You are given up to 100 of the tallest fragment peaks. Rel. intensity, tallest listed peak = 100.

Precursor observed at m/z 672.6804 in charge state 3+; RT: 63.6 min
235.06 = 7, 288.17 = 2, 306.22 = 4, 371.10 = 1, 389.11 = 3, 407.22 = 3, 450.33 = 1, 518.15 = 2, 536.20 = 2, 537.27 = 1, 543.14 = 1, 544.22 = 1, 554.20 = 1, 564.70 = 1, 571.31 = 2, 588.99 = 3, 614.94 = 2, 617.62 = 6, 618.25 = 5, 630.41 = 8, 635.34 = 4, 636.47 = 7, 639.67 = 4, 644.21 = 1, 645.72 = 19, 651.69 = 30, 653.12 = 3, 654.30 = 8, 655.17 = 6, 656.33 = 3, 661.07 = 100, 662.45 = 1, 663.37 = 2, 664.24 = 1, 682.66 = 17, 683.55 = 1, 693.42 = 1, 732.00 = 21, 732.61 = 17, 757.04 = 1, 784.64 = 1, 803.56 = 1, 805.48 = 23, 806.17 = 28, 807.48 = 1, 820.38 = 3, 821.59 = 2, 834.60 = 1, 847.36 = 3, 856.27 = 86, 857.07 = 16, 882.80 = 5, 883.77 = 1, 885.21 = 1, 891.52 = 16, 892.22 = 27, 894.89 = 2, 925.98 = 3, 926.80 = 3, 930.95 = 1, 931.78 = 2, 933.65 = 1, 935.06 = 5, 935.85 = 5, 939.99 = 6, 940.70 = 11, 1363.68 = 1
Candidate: M[Oxidation]SATFVGNSTAIQELFKR
P(correct): 99%
Formula: C88H142N24O28S; Precursor error: +2.4 ppm; Cleavages seen: 7 of 17; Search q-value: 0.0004; Neutral mass: 2015.019 Da; Order taken from the database: G7-I12, Q13-R18
Peak labels: 820.38 y6+; 682.66 y12++; 732.00 y13++; 805.48 y14++; 856.27 y15++; 571.31 y15+++; 891.52 y16++; 935.06 y17++; 235.06 b2+; 306.22 b3+; 407.22 b4+; 653.12 b6+; 925.98 y17-H2O++; 288.17 b3-H2O+; 389.11 b4-H2O+; 536.20 b5-H2O+; 635.34 b6-H2O+

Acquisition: The sample material stems from Magallana gigas. Proteins were cut into peptides with trypsin. The fragments were produced by CID. Fragment m/z values are accurate only to about 0.5.